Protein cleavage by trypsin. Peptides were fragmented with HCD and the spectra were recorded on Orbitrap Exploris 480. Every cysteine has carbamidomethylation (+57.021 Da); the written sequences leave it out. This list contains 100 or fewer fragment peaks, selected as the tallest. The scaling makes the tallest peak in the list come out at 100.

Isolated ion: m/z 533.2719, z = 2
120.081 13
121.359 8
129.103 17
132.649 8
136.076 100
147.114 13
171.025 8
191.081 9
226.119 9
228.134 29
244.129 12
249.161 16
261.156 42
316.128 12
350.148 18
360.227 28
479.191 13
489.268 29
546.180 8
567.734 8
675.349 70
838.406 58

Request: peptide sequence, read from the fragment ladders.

Precursor: m/z 533.2719; charge: 2+; neutral mass: 1064.529 Da.

y-ion series, C-terminus onward, starting at 19.018 (water plus a proton):
y1 147.114: +128.096 = K
y2 261.156: +114.042 = N
y3 360.227: +99.071 = V
y4 489.268: +129.041 = E
y5 675.349: +186.081 = W
y6 838.406: +163.057 = Y
How far from the last y ion to MH+? 227.13 = a gap (could be A + R, or L/I + N, or Q + V, in either order)

Together the steps give [gap 227.13]YWEVNK, with each open stretch written as its mass.

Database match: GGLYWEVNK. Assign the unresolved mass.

227.13 = GGL (calculated 227.127)
Calculated mass 1064.529 Da; observed 1064.529 Da.

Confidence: confident, 99%
Peak labels: 136.076 imm(Y) | 675.349 y5 | 838.406 y6 | 261.156 y2 | 228.134 b3 | 489.268 y4 | 360.227 y3 | 350.148 internal YW | 129.103 y1-H2O | 147.114 y1 | 479.191 internal YWE | 244.129 y2-NH3 | 316.128 internal WE